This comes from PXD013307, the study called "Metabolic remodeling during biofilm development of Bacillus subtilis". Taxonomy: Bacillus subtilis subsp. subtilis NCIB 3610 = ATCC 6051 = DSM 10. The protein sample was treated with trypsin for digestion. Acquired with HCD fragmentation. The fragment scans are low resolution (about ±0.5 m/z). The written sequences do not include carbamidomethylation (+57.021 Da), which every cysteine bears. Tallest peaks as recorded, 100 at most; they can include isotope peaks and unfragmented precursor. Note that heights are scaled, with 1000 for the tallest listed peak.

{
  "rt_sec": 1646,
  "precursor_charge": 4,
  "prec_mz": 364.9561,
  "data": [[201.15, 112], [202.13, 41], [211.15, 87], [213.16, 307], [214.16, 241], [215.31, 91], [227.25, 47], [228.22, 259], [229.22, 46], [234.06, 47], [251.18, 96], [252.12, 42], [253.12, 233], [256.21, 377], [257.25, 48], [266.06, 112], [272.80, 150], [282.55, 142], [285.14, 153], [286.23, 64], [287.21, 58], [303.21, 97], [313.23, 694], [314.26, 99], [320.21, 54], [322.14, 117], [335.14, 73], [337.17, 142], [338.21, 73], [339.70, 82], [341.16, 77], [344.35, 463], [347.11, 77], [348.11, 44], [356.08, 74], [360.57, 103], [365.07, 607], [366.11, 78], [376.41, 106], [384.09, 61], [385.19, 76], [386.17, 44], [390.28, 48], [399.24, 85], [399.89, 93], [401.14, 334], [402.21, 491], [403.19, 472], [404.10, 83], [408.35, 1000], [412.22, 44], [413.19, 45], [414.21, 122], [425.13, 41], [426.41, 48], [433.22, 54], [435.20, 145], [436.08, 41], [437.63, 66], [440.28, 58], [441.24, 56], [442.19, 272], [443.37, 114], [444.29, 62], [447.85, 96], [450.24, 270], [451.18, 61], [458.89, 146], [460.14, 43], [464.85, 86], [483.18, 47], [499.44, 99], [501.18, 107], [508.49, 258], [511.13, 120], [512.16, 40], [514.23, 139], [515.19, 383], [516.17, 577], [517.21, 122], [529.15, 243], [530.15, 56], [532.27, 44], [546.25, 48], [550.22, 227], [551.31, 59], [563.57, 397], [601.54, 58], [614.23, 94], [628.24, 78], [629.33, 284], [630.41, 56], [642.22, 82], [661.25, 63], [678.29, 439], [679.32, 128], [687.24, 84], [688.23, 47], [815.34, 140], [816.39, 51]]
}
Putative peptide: RVGESIHDIFRK
Certainty: confident
Mods: none
Elemental formula: C64H105N21O18
Theoretical neutral mass: 1455.7946 Da
Mass error: +0.4 ppm
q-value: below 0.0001
Source protein: Ribonuclease J1 (rnjA, Q45493)
Observed mass: 1455.795 Da
Explained peaks: 408.35 = y6²⁺, 313.23 = b3, 678.29 = y5, 563.57 = y4, 256.21 = b2, 401.14 = y10³⁺, 442.19 = b4, 450.24 = y3, 228.22 = a2, 508.49 = y8²⁺, 529.15 = b5, 285.14 = a3 or y2-H2O, 815.34 = y6, 679.32 = y5 13C, 511.13 = b5-H2O, 360.57 = precursor-H2O⁴⁺, 303.21 = y2, 447.85 = b8²⁺, 464.85 = y7²⁺, 451.18 = y3 13C, 530.15 = b5 13C, 816.39 = y6 13C